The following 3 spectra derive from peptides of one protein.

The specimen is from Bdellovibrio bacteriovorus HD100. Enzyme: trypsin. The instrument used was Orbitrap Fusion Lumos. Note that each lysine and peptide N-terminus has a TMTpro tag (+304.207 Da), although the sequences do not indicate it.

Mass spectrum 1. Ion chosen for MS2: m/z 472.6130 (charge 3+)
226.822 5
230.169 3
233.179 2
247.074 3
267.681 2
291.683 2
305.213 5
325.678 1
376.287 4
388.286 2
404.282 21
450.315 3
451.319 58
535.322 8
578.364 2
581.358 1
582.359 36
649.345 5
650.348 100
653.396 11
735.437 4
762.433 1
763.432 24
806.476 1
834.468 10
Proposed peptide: VMDLAMK
Probability: 0.99
Peak annotations: 247.074 internal-MD; 291.683 y2++; 305.213 whole tag; 376.287 a1+; 404.282 b1+; 451.319 y1+; 535.322 b2+; 582.359 y2+; 650.348 b3+; 653.396 y3+; 735.437 a4+; 763.432 b4+; 806.476 a5+; 834.468 b5+

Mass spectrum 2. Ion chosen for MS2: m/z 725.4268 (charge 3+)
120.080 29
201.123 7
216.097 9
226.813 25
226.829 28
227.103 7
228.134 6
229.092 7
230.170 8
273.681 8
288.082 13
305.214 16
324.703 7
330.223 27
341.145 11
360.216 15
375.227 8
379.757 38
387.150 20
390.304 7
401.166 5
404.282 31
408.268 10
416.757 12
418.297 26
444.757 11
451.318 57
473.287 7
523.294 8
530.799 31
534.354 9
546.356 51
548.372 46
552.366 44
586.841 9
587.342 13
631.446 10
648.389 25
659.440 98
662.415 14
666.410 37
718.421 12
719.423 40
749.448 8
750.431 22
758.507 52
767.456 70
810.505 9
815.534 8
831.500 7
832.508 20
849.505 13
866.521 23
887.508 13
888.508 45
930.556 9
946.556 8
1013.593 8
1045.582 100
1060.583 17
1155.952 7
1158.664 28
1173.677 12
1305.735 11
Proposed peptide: LTEALNNLIPENPK
Probability: 0.99
Peak annotations: 305.214 whole tag; 341.145 internal-PEN; 390.304 a1+; 418.297 b1+; 444.757 y5++; 451.318 y1+; 548.372 y2+; 648.389 b3+; 662.415 y3+; 719.423 b4+; 832.508 b5+; 888.508 y5+; 946.556 b6+; 1173.677 b8+

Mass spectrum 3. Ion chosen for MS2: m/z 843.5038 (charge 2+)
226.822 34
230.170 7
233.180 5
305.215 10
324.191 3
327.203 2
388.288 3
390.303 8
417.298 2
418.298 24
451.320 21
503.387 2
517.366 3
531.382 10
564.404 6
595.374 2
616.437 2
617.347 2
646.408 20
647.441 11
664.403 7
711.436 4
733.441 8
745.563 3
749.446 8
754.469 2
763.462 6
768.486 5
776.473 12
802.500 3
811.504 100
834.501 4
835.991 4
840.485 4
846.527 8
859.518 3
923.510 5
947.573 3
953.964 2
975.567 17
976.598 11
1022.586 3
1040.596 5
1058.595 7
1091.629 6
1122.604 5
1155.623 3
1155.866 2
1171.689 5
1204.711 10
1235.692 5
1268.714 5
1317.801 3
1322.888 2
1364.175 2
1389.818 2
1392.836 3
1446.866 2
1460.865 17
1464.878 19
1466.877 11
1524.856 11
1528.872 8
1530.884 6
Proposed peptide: IIDSLEM(ox)LK
Probability: 0.99
Peak annotations: 305.215 whole tag; 390.303 a1+; 418.298 b1+; 451.320 y1+; 503.387 a2+; 531.382 b2+; 564.404 y2+; 646.408 b3+; 647.441 y3-CH4SO+; 711.436 y3+; 733.441 b4+; 811.504 p-CH4SO++; 834.501 p-H2O++; 840.485 y4+; 846.527 b5+; 947.573 a6+; 975.567 b6+; 976.598 y6-CH4SO+; 1022.586 y6-H2O+; 1040.596 y6+; 1091.629 y7-CH4SO+; 1122.604 b7+; 1155.623 y7+; 1171.689 b8-CH4SO+; 1204.711 y8-CH4SO+; 1235.692 b8+; 1268.714 y8+
Probably mixed in: VIVDQINM(ox)VDGFLPASGK (3+), giving 517.366 b2+; 595.374 y3+; 616.437 b3+; 763.462 y5+; 859.518 b5+

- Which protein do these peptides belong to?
  Propionyl-CoA carboxylase beta chain (pccB, Q6MGR4).

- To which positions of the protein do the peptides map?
  VMDLAMK (119-125), LTEALNNLIPENPK (273-286), IIDSLEMLK (498-506).

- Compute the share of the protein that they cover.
  The peptides cover 30 of the 522 residues, i.e. 6%.